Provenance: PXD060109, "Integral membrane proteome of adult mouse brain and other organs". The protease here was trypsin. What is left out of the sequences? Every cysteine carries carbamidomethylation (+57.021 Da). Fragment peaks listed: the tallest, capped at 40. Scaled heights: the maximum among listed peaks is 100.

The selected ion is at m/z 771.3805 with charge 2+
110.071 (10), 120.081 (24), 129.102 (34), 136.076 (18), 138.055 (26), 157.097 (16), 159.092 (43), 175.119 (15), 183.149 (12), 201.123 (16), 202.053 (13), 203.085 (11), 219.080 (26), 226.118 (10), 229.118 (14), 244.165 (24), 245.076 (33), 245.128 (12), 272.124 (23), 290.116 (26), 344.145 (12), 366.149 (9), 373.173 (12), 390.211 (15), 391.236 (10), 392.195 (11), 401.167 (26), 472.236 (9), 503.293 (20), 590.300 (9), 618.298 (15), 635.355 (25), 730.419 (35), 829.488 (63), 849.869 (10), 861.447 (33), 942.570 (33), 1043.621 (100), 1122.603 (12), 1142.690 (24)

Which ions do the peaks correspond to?
244.17 y2 +PK
391.24 y3 +F
635.36 y5 +PF
861.45 y7 +PE
219.08 b2 +AM[+15.9949]
290.12 b3 +A
129.10 y1-H2O
226.12 b3-CH4SO
120.08 immonium F

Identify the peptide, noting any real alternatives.
AM[+15.9949]AMFLPEPFFPK
P(correct): 0.98
Further peaks fit a co-eluting peptide: GVDEVTIVNILTNR [z=2] - b2 157.10, y1 175.12, b3 272.12, y3 390.21, b4 401.17, y4 503.29, y6 730.42, y7 829.49, y8 942.57, y9 1043.62, y10 1142.69